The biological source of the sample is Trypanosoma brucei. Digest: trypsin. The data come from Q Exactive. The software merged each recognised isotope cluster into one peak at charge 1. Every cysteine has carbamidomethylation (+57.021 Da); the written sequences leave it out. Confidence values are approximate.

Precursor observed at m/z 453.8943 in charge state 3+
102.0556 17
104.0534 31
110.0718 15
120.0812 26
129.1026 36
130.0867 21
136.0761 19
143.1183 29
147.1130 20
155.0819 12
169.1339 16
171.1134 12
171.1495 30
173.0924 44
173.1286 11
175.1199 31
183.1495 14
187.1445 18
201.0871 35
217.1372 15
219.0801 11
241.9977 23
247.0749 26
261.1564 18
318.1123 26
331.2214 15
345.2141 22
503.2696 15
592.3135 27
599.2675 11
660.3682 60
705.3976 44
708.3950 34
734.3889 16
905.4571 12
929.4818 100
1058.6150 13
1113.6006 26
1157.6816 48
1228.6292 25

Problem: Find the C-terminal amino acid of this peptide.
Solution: Arginine [R].

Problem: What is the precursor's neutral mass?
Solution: The value is 1358.661 Da, the product of (m/z − 1.00728) and 3.

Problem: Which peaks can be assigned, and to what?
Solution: 104.0534 imm M, 175.1199 y1, 219.0801 a2, 247.0749 b2, 318.1123 b3, 331.2214 y2, 503.2696 y4, 599.2675 internal PITDGD, 929.4818 y8, 1113.6006 y10, 1228.6292 y11

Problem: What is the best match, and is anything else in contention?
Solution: MDAIPITDGDRR, probability 99%